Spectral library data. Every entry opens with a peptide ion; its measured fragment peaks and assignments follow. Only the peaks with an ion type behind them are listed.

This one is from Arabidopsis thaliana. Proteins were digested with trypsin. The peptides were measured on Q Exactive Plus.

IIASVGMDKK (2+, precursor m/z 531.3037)
84.081 18 K-NH3 immonium
86.097 100 L/I immonium
88.040 2 D immonium
129.102 36 y1-H2O
130.086 8 y1-NH3
147.113 12 y1
199.180 47 a2
226.118 2 int. SVG-H2O
227.175 15 b2
240.134 7 int. ASV-H2O
244.129 4 int. SVG
258.144 2 int. ASV
275.206 8 y2
390.236 2 y3
418.218 3 y8^2
474.760 3 y9^2
578.295 7 y5
677.364 3 y6
764.397 9 y7
817.425 3 y8-H2O
835.434 42 y8
948.509 4 y9
Confidence in the match: confident

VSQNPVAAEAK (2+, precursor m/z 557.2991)
84.045 23 E-H2O immonium
84.081 42 K-NH3 immonium
87.056 9 N immonium
101.071 60 Q immonium
129.102 60 y1-H2O
130.086 16 y1-NH3
147.113 30 y1
159.113 14 a2
169.097 15 b2-H2O
187.108 31 b2
200.140 5 y2-H2O
218.149 22 y2
297.155 11 b3-H2O
339.202 6 int. PVAA
343.197 8 y7^2
347.189 7 y3
418.230 12 y4
455.241 14 y9-H2O^2
468.246 7 int. PVAAE
489.266 22 y5
526.263 7 b5
588.339 8 y6
685.387 100 y7
799.427 46 y8
927.488 12 y9
1014.517 18 y10
Confidence in the match: confident

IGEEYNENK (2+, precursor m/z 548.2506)
84.045 7 E-H2O immonium
84.081 14 K-NH3 immonium
86.097 100 L/I immonium
87.056 3 N immonium
102.055 9 E immonium
129.102 34 y1-H2O
136.076 13 Y immonium
143.119 6 a2
147.113 11 y1
171.113 12 b2
187.071 6 int. GE
244.092 4 int. NE
244.130 6 y2-NH3
261.155 9 y2
300.154 4 b3
316.112 5 int. GEE
390.200 4 y3
667.302 4 y5
796.343 7 y6
907.361 3 y7-H2O
982.409 25 y8
Confidence in the match: confident